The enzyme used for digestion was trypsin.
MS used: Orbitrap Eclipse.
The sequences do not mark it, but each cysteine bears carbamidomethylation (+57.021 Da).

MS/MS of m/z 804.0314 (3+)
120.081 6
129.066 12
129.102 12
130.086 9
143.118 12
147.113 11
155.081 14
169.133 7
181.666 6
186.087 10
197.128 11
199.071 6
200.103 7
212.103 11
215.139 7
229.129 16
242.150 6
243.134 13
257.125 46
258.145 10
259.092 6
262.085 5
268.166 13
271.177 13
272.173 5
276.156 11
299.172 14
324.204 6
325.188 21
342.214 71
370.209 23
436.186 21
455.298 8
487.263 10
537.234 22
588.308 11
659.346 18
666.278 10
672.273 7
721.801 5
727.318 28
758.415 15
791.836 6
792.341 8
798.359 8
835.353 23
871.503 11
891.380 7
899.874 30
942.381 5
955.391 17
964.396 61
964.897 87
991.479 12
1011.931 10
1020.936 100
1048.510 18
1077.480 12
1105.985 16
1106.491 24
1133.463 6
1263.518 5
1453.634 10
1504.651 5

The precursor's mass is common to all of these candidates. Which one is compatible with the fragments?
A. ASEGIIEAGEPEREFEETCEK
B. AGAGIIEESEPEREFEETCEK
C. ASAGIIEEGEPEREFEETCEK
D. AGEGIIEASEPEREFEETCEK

Candidate B, AGAGIIEESEPEREFEETCEK.

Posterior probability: 99%
Annotated peaks:
- y1, 147.113
- y2, 276.156
- y3, 436.186
- y4, 537.234
- y5, 666.278
- y7, 942.381
- y11, 1453.634
- y11 2+, 727.318
- y12 2+, 791.836
- y13 2+, 835.353
- y14 2+, 899.874
- y15 2+, 964.396
- y16 2+, 1020.936
- y17 2+, 1077.480
- y18 2+, 1105.985
- b2, 129.066
- b3, 200.103
- b4, 257.125
- b5, 370.209
- y1-H2O, 129.102
- y1-NH3, 130.086
- y2-H2O, 258.145
- y15-H2O 2+, 955.391
- y16-H2O 2+, 1011.931
- a4, 229.129
- a5, 342.214
- parent-NH3 3+, 798.359
- GAG internal, 186.087
- IE-CO internal, 215.139
- AGI internal, 242.150
- IE internal, 243.134
- EE internal, 259.092
- TC internal, 262.085
- GAGI internal, 299.172
- imm. F, 120.081
- y12 2+ M+1, 792.341
- y15 2+ M+1, 964.897
- y18 2+ M+1, 1106.491